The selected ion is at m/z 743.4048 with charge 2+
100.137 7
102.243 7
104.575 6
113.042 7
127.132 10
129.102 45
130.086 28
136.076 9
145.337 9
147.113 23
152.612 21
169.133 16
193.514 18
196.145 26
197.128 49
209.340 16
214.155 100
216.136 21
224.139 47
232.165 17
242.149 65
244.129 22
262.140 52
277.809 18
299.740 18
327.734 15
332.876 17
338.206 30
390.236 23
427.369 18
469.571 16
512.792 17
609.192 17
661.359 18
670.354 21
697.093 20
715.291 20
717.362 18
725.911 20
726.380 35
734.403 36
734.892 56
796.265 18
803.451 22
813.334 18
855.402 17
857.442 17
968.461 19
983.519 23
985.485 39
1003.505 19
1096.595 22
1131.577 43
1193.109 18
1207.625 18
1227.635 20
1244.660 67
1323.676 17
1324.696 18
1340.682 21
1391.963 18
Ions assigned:
147.11 → y1
262.14 → y2
390.24 → y3
1131.58 → y9
1244.66 → y10
242.15 → b2
670.35 → b11++
129.10 → y1-H2O
130.09 → y1-NH3
244.13 → y2-H2O
857.44 → y7-NH3
1227.64 → y10-NH3
224.14 → b2-H2O
338.21 → b3-NH3
214.16 → a2
734.40 → precursor-H2O++
734.89 → precursor-NH3++
Interpretation: QLLEQARQEKDK
Est. probability: 99%
Backbone bonds with an ion: 5 of 11 | Order not shown by the fragments: Q1-L2, E4-E9

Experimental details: Conditions of this sample: run type: standard. Fragmentation | HCD. Source: synthetic peptides.